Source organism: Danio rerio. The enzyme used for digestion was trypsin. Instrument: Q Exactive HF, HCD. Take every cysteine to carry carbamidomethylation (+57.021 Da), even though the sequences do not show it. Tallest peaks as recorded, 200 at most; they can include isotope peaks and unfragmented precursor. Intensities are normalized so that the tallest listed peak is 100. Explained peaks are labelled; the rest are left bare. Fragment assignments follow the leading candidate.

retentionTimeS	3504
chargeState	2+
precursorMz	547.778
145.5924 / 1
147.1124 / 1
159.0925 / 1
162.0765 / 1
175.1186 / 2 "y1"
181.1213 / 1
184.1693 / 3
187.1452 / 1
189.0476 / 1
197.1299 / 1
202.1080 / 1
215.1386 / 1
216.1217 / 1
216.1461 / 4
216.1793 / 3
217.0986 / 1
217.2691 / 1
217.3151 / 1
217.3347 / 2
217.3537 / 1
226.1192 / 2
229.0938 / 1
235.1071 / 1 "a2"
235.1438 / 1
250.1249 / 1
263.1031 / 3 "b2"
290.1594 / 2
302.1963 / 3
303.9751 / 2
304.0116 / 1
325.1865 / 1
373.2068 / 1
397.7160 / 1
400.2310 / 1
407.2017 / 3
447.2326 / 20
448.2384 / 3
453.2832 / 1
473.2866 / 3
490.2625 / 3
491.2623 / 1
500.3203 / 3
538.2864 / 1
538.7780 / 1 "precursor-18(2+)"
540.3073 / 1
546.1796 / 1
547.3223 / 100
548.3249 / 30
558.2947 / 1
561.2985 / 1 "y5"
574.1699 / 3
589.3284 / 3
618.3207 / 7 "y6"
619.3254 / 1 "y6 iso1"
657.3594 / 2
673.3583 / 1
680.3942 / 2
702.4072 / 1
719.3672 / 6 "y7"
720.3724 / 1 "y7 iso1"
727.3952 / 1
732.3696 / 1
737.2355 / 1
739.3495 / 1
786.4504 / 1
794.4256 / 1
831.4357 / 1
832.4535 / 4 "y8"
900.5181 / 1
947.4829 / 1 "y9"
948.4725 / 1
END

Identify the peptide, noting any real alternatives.
  FDLTGGSLER [firm, 99%]

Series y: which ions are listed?
y1, y5, y6, y7, y8 and y9.

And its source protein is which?
Dynactin subunit 1a isoform X1 (dctn1a, A0AC58FY45), residues 611 to 620.